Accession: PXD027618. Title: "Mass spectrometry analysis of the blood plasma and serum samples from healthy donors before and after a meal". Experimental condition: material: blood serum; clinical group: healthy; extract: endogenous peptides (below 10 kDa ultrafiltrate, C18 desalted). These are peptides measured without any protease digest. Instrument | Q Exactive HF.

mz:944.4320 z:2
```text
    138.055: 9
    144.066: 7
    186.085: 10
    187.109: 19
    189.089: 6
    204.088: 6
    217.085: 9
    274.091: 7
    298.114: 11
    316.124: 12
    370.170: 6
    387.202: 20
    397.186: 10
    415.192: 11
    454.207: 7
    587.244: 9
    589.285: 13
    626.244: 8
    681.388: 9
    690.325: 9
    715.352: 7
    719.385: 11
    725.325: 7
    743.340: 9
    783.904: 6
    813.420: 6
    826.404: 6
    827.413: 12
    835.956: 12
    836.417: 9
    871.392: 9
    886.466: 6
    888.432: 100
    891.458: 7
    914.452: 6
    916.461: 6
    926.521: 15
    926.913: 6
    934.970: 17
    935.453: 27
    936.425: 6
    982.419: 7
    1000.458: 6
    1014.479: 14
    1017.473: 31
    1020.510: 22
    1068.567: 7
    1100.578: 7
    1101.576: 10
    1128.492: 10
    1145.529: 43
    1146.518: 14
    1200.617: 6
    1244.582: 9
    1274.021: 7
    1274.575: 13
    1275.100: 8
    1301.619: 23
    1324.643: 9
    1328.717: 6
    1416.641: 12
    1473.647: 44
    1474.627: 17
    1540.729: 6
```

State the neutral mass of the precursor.
1886.849 Da, obtained as 2 × (m/z − 1.00728).

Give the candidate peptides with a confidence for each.
SGGGGVGDGVQEPTTGNWRG [0.99]

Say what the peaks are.
589.285 = y5+ | 690.325 = y6+ | 888.432 = y8+ | 1017.473 = y9+ | 1145.529 = y10+ | 1244.582 = y11+ | 1301.619 = y12+ | 1416.641 = y13+ | 1473.647 = y14+ | 316.124 = b5+ | 415.192 = b6+ | 587.244 = b8+ | 743.340 = b10+ | 871.392 = b11+ | 1000.458 = y9-NH3+ | 1128.492 = y10-NH3+ | 298.114 = b5-H2O+ | 397.186 = b6-H2O+ | 454.207 = b7-H2O+ | 626.244 = b9-H2O+ | 725.325 = b10-H2O+ | 982.419 = b12-H2O+

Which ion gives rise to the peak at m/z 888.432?
The peak at m/z 888.432 is the ion y8+, which here means the last 8 residues (PTTGNWRG), charge 1+.